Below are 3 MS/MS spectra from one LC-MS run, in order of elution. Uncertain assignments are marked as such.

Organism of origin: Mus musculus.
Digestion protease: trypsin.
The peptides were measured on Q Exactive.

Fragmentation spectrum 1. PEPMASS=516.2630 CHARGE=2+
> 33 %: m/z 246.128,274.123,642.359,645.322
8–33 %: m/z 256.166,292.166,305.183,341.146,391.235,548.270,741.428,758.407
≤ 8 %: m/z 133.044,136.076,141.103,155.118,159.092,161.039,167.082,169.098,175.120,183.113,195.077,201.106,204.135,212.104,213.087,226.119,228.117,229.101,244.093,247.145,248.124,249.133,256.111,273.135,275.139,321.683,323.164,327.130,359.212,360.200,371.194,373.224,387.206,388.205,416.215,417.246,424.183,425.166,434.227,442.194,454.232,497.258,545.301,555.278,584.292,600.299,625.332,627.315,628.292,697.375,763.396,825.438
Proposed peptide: unknown

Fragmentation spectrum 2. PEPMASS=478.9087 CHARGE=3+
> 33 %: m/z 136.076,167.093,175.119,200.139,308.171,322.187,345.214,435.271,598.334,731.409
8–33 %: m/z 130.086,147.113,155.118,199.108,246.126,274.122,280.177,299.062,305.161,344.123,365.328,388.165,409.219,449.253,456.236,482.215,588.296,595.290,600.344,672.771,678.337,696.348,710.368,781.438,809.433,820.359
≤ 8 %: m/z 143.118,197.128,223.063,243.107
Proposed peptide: H(cam)LTEGNQYLFR, 0.45 or (cam)-HLTEGNQYLFR, 0.25
Same sequence; the site is what is uncertain.
Peak annotations, taking the likeliest candidate: y3 = 435.271, y2 = 322.187, y1 = 175.119, y4 = 598.334, Imm-Y = 136.076, a1 = 167.093, b2 = 308.171, a2 = 280.177, b3 = 409.219, y2-NH3 = 305.161, b7-NH3 = 820.359, int NQ = 243.107

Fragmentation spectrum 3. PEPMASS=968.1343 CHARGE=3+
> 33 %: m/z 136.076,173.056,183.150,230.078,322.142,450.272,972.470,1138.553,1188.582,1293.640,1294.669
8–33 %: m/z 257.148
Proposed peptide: DGGSPITGYLVEYQEEGDKDWIK(fo)FK, 0.35
Peak annotations: y19^2 = 1188.582, y10 = 1293.640, b2 = 173.056, y3 = 450.272, b3 = 230.078, int TGY = 322.142, Imm-Y = 136.076